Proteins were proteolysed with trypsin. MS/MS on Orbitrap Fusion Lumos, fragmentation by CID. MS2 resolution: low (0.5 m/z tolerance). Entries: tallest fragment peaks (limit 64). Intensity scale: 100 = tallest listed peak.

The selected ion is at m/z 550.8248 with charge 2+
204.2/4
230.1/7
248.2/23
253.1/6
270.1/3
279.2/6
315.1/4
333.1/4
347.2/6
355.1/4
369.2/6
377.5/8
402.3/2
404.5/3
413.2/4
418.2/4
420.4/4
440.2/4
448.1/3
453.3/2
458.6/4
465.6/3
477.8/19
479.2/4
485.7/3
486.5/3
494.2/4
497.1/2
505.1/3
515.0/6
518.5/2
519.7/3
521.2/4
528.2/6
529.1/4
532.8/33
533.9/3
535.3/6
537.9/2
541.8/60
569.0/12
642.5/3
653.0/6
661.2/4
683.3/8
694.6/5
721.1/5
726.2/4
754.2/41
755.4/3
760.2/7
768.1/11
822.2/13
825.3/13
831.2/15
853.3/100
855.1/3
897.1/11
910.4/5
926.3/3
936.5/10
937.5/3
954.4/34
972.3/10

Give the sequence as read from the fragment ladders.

The 2+ precursor ion, m/z 550.8248, has neutral mass 1099.635 Da.

y series, read from the C-terminus, starting from water plus a proton (19.018):
y2 248.2: +229.2 = possibly D + N, or K/Q + T (order not shown)
y3 347.2: +99.0 = V
y4 418.2: +71.0 = A
y6 661.2: +243.0 = possibly D + K/Q, or E + N, or G + W, or R + S (order not shown)
y7 760.2: +99.0 = V
y8 831.2: +71.0 = A
Delta mass, final y ion to intact peptide (MH+): 269.4 = possibly L/I + R (order not shown)

b-ion series, N-terminus onward, starting at 1.007 (a proton):
b2 270.1: +269.1 = possibly L/I + R (order not shown)
b4 440.2: +170.1 = possibly A + V, or G + L/I (order not shown)
b5 569.0: +128.8 = E
b6 683.3: +114.3 = N
b7 754.2: +70.9 = A
b8 853.3: +99.1 = V
b9 954.4: +101.1 = T
What is left from the last b ion to MH+ less water: 128.2 = K/Q

Combined: [269.1 Da]AVENAVT(K/Q). These steps give only the mass of each gap.

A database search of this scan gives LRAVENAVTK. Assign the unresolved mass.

269.1 = LR (calculated 269.185)
Its calculated mass is 1099.635 Da, and the precursor gives 1099.635.

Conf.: very high
Fragment ions:
853.3 b8
541.8 p-H2O++
754.2 b7
954.4 b9
248.2 y2
477.8 b9++
831.2 y8
825.3 a8
569.0 b5
936.5 b9-H2O
683.3 b6
760.2 y7
347.2 y3
253.1 b2-NH3
418.2 y4
661.2 y6
440.2 b4
270.1 b2
755.4 b7 isotope